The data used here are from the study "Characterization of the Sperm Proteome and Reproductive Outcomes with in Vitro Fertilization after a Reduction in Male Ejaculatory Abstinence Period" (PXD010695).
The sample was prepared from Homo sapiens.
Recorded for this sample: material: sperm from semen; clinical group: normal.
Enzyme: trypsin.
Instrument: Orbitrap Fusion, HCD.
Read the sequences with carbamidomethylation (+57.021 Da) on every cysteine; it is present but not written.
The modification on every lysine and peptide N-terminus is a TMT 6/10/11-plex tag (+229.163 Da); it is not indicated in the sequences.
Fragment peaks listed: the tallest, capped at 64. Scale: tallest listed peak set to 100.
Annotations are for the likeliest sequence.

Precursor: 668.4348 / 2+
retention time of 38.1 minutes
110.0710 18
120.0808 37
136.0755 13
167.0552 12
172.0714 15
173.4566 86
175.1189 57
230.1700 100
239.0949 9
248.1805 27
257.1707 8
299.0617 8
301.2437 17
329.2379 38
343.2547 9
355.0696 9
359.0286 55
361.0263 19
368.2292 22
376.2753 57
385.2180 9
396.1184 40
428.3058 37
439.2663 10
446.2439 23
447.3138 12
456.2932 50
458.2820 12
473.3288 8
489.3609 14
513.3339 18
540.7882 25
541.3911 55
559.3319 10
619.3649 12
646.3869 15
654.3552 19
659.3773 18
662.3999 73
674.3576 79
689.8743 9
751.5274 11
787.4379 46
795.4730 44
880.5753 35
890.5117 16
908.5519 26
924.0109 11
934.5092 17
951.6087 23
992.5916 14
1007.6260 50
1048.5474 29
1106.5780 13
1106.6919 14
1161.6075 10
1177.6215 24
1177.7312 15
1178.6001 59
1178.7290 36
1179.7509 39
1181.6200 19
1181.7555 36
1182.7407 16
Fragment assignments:
175.1189,y1+
230.1700,tag ion
301.2437,a1+
329.2379,b1+
368.2292,y3-NH3+
428.3058,b2+
439.2663,y4-NH3+
456.2932,y4+
541.3911,b3+
751.5274,b5+
795.4730,y7+
880.5753,b6+
908.5519,y8+
951.6087,b7+
1007.6260,y9+
Possible peptides: {"VVLPIEAPIR": "high, 99%"}
Formula: C60[13C]4H111N14[15N]O15 | Monoisotopic mass: 1334.8489 Da | Matched intensity: 33% | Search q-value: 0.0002 | From protein: Cytochrome c oxidase subunit 2 (MT-CO2, P00403) | Residues: 142-151 | Species: Homo sapiens | Order taken from the database: P4-I5, P8-I9